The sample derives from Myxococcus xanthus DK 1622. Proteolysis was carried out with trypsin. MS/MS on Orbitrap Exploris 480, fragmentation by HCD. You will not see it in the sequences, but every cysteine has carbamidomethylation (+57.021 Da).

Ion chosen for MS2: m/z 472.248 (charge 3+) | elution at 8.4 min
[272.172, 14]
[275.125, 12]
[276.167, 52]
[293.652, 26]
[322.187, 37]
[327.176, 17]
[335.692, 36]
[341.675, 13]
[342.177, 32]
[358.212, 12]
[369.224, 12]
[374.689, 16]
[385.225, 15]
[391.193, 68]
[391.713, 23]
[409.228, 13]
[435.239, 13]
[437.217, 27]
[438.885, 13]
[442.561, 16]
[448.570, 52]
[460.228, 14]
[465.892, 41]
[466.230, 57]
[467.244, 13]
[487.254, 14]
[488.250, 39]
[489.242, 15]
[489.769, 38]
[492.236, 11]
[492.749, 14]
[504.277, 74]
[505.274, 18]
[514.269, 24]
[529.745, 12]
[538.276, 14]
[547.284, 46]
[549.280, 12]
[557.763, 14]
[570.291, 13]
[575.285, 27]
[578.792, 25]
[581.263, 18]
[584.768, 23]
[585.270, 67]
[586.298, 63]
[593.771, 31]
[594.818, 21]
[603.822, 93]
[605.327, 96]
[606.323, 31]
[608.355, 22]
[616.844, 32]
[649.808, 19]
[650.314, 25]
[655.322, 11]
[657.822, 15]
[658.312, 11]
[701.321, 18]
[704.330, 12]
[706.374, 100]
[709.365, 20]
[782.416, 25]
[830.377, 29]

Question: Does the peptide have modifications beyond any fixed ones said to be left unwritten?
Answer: Modifications to report: none.

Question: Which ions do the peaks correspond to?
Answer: y3 = 391.193 | y4 = 504.277 | y5 = 605.327 | y6 = 706.374 | y9++ = 489.769 | y10++ = 547.284 | y11++ = 603.822 | y12+++ = 448.570 | b3 = 322.187 | b4 = 437.217 | b6 = 581.263 | b7 = 709.365 | y4-NH3 = 487.254 | y7-NH3++ = 409.228 | y10-H2O++ = 538.276 | y11-H2O++ = 594.818

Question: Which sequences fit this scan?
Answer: AHIDSGKTTLSER, probability 99%